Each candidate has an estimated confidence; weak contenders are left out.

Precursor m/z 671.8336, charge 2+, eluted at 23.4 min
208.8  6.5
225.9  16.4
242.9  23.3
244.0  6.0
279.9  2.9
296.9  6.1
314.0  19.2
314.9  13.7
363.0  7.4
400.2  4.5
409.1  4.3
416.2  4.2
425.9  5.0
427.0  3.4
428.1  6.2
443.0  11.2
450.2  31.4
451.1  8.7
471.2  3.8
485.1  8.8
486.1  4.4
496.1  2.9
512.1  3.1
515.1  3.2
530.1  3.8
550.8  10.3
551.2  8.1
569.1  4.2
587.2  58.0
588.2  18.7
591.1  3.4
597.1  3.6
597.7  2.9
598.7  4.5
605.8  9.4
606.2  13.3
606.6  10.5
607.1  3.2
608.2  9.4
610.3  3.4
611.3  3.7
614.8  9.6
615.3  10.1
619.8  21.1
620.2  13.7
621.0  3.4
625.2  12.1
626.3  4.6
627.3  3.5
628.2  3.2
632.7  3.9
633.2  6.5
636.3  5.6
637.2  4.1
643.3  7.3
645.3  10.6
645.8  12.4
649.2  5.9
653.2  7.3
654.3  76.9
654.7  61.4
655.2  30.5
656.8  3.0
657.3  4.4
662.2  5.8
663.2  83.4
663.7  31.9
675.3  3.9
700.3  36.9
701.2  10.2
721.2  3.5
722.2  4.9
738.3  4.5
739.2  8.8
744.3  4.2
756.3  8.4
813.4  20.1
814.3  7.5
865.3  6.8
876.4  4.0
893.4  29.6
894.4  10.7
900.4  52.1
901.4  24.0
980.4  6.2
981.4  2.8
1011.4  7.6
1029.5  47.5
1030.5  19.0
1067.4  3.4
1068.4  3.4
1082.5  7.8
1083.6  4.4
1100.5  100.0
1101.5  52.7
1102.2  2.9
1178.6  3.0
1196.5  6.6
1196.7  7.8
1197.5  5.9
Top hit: NQAESLIHSSEK
Confidence in the match: 99%
Mods: none
Calculated monoisotopic mass: 1341.6525 Da
Error: +0.1 ppm
Share of listed intensity explained: 62%
Cleavages seen: 11 of 11
Observed mass: 1341.653 Da
What each peak is: 1100.5 y10, 663.2 precursor-H2O^2+, 587.2 y5, 1101.5 y10 iso1, 900.4 y8, 1029.5 y9, 700.3 y6, 663.7 precursor-NH3^2+, 450.2 y4, 893.4 b8, 901.4 y8 iso1, 242.9 b2, 813.4 y7, 314.0 b3, 1030.5 y9 iso1, 588.2 y5 iso1, 625.2 b6-H2O, 443.0 b4, 894.4 b8 iso1, 550.8 y10^2+, 701.2 y6 iso1, 614.8 y11^2+, 605.8 y11-H2O^2+, 739.2 b7-NH3, 451.1 y4 iso1, 756.3 b7, 1082.5 y10-H2O, 1011.4 y9-H2O, 814.3 y7 iso1, 363.0 y3, 643.3 b6, 1196.5 b11, 980.4 b9, 738.3 b7-H2O, 1083.6 y10-H2O iso1, 876.4 b8-NH3, 530.1 b5, 1067.4 b10, 512.1 b5-H2O, 1178.6 b11-H2O, 981.4 b9 iso1

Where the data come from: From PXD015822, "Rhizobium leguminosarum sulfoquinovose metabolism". Sample from Rhizobium cf. leguminosarum. The digest was prepared with trypsin. Recorded with CID fragmentation (instrument: LTQ Orbitrap Elite). The fragment scans are low resolution (about ±0.5 m/z).